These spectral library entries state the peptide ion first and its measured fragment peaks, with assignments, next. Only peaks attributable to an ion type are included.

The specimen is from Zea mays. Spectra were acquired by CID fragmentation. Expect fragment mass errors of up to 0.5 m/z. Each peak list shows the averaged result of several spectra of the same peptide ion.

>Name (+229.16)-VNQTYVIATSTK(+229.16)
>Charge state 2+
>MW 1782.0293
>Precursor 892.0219
> 934.5  100 [b_6]
> 1047.6  88 [b_7]
> 736.5  73 [y_5]
> 835.4  72 [b_5]
> 849.6  70 [y_6]
> 1118.5  45 [b_8]
> 564.4  45 [y_3]
> 948.6  42 [y_7]
> 665.5  42 [y_4]
> 571.5  38 [b_3]
> 1048.6  36 [b_7+i]
> 1454.7  35 [y_11]
> 1111.6  34 [y_8]
> 672.5  33 [b_4]
> 1212.7  26 [y_9]
> 376.4  22 [y_1]
> 329.3  21 [b_1]
> 1219.7  20 [b_9]
> 1119.5  20 [b_8+i]
> 850.7  19 [y_6+i]
> 817.5  19 [b_5-18]
> 443.4  19 [b_2]
> 477.3  19 [y_2]
> 935.6  19 [b_6+i]
> 1455.9  18 [y_11+i]
> 836.4  18 [b_5+i]
> 737.6  16 [y_5+i]
> 1340.8  15 [y_10]
> 949.7  13 [y_7+i]
> 301.3  13 [a_1]
> 644.5  11 [a_4]
> 460.3  10 [y_2-17]
> 543.4  10 [a_3]
END
Estimated probability: 99%

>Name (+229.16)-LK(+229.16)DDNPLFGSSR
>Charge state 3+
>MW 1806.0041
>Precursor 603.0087
> 465.9  100 [b_4^2]
> 408.5  41 [b_3^2]
> 523.0  40 [b_5^2]
> 877.5  29 [y_8]
> 878.5  16 [y_8+i]
> 763.4  16 [y_7]
> 628.1  15 [b_7^2]
> 571.5  12 [b_6^2]
> 992.4  10 [y_9]
> 817.2  9 [b_11^2]
> 553.3  8 [y_5]
> 764.5  8 [y_7+i]
> 773.6  7 [b_10^2]
> 733.1  6 [y_11^2]
> 993.5  6 [y_9+i]
> 343.3  4 [b_1]
> 666.5  3 [y_6]
> 406.1  2 [y_4]
END
Estimated probability: 99%

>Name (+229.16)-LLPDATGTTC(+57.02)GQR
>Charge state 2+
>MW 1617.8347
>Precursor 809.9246
> 1163.5  100 [y_11]
> 951.4  86 [y_9]
> 668.4  46 [b_4]
> 456.4  40 [b_2]
> 343.3  36 [b_1]
> 1164.5  32 [y_11+i]
> 952.5  25 [y_9+i]
> 1276.6  25 [y_12]
> 779.3  14 [y_7]
> 315.3  11 [a_1]
> 669.5  9 [b_4+i]
> 880.4  8 [y_8]
> 1277.7  8 [y_12+i]
> 428.4  6 [a_2]
> 1145.6  5 [y_11-18]
> 933.4  4 [y_9-18]
> 1146.6  4 [y_11-18+i]
> 457.4  4 [b_2+i]
> 739.5  4 [b_5]
> 840.5  3 [b_6]
> 1066.5  3 [y_10]
> 621.3  3 [y_5]
> 520.2  3 [y_4]
> 1259.8  2 [b_10]
> 881.4  2 [y_8+i]
> 998.6  2 [b_8]
> 1445.8  2 [b_12+i]
> 1444.8  2 [b_12]
> 762.2  2 [y_7-17]
> 780.4  2 [y_7+i]
> 1067.5  2 [y_10+i]
> 1049.5  2 [y_10-17]
END
Estimated probability: 99%

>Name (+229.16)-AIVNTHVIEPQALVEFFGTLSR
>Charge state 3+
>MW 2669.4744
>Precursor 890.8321
> 604.0  100 [b_9^2]
> 1206.7  74 [b_9]
> 922.4  63 [b_15^2]
> 433.4  62 [b_6^2]
> 728.4  60 [b_5]
> 827.5  47 [y_7]
> 716.6  43 [b_11^2]
> 1055.6  39 [y_9]
> 533.3  37 [y_5]
> 1069.8  31 [b_17^2]
> 996.1  31 [b_16^2]
> 828.7  27 [y_7+i]
> 956.6  26 [y_8]
> 1706.9  24 [y_15]
> 1168.6  24 [y_10]
> 964.6  21 [b_7]
> 1056.6  18 [y_9+i]
> 1239.5  18 [y_11 or b_21-18^2]
> 733.1  17 [y_13^2]
> 627.4  14 [b_4]
> 513.3  13 [b_3]
> 1205.0  13 [b_20^2]
> 799.6  13 [b_13-18^2]
> 684.7  13 [y_12^2]
> 414.2  12 [b_2 or y_7^2]
> 1594.0  11 [y_14]
END
Estimated probability: 99%